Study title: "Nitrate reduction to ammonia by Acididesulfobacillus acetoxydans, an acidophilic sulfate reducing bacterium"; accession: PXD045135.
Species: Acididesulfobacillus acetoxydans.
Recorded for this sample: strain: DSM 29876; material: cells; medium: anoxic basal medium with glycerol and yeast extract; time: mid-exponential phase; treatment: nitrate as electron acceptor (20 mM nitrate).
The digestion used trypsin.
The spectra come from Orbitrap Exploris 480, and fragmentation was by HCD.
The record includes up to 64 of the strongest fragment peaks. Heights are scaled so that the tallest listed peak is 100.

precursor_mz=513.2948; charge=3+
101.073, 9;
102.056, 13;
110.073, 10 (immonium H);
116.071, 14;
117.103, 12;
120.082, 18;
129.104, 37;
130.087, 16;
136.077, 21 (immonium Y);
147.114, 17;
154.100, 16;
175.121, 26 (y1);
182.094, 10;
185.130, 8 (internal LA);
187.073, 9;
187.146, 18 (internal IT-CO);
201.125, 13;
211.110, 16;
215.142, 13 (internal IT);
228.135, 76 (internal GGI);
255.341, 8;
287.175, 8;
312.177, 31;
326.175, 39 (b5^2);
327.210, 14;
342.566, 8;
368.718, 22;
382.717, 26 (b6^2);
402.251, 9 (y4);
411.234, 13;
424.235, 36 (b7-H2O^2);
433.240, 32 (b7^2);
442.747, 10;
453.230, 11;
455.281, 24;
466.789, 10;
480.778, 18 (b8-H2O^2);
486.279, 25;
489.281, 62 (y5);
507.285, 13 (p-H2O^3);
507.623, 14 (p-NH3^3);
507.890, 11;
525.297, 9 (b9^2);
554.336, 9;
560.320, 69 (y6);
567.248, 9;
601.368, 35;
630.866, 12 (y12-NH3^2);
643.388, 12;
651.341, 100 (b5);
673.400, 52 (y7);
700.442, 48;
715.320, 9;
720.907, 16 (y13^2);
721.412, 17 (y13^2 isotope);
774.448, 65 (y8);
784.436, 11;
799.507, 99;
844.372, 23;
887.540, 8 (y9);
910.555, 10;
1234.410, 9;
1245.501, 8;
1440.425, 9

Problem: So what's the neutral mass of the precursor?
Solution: The m/z less the proton mass (1.00728), all multiplied by 3, is 1536.863 Da.

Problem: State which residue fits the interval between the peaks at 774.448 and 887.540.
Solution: The interval measures 113.092 and matches leucine or isoleucine (L/I), residue mass 113.084.

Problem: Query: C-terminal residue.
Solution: R, that is, arginine.

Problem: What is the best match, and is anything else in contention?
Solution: PYRPHITLASGGIR [99%]

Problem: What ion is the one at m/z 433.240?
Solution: You are looking at b7^2 at m/z 433.240, which corresponds to the first 7 residues (PYRPHIT), charge 2+.

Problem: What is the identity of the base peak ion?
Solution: The ion b5 gives the peak at m/z 651.341; it corresponds to the first 5 residues (PYRPH), charge 1+.

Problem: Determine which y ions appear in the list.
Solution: y1, y4, y5, y6, y7, y8, y9 and y13.